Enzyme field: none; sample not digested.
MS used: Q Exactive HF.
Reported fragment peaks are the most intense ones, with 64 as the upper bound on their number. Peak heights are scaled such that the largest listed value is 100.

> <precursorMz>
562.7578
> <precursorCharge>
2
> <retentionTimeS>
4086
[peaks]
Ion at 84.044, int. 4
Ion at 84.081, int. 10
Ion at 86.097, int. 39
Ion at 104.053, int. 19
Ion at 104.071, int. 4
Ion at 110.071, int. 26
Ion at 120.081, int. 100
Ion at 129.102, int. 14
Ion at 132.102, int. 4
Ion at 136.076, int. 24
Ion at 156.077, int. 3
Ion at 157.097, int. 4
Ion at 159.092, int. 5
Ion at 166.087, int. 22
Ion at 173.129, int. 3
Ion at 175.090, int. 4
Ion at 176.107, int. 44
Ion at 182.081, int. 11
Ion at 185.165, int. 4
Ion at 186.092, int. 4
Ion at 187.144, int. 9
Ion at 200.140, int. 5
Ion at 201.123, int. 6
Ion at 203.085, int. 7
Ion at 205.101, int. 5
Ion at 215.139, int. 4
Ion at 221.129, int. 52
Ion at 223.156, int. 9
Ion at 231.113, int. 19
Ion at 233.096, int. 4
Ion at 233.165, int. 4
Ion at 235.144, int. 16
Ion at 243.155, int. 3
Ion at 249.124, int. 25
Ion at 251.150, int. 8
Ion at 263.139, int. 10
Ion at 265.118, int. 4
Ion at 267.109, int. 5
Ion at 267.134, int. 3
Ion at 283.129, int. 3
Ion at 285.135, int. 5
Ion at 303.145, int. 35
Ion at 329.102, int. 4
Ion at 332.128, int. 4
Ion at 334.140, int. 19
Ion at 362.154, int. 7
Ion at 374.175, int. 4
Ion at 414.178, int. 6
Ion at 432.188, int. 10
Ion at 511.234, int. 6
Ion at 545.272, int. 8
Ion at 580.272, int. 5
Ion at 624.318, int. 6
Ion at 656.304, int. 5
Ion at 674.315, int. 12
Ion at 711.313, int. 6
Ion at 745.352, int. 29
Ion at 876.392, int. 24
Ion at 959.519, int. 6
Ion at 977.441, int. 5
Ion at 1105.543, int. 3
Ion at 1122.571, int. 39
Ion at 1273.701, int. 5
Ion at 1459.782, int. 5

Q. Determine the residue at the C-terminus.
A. Phenylalanine, F.

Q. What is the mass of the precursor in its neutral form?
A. It is 1123.501 Da, since (m/z − 1.00728) × 2 gives that value.

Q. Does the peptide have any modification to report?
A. No, nothing to report.

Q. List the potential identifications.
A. FTMAEIEHF
Assignment confidence: high, 99%

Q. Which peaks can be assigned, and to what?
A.
y1	166.087
y2	303.145
y3	432.188
y4	545.272
y5	674.315
y6	745.352
y7	876.392
y8	977.441
b2	249.124
y2-18	285.135
y3-18	414.178
y5-18	656.304
b2-18	231.113
b3-18	362.154
a2	221.129
internal MA-28	175.090
internal MA	203.085
internal TM-28	205.101
internal TM	233.096
internal EH	267.109
internal MAE	332.128
immonium E-18	84.044
immonium L/I	86.097
immonium M	104.053
immonium H	110.071
immonium F	120.081

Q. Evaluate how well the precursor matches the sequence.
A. Referenced to the computed m/z of 562.7577, the error is +0.2 ppm.

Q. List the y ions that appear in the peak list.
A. y1, y2, y3, y4, y5, y6, y7 and y8.